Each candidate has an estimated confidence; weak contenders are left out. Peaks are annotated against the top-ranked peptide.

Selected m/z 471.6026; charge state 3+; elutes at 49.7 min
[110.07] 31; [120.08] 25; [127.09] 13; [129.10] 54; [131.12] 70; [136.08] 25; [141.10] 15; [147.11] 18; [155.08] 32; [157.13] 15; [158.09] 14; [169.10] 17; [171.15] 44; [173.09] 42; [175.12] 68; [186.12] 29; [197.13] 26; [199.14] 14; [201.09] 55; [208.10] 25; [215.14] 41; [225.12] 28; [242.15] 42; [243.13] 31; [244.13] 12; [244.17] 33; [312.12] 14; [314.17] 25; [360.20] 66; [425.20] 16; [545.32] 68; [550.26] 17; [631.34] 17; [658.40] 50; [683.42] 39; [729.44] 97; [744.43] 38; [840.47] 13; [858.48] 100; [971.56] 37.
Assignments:
158.09	y1-17
173.09	internal AE-28
175.12	y1
201.09	internal AE
215.14	internal EI-28
225.12	b2-17
242.15	b2
243.13	internal EI
314.17	internal AEI
360.20	y3
425.20	b4-17
545.32	y4
658.40	y5
729.44	y6
840.47	y7-18
858.48	y7
971.56	y8
Assignment: LQAEIEALK(+57.02)GQR, 75%; else something unlisted, 25%
Measured neutral mass: 1411.786 Da

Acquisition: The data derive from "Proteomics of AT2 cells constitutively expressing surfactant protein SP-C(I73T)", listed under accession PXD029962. organism=Mus musculus. Sample details: strain: C57BL/6J; material: isolated lung alveolar type 2 cells; genotype: wild type (WT/CreERT). The protease here was trypsin. MS instrument: Q Exactive HF | fragmentation: HCD.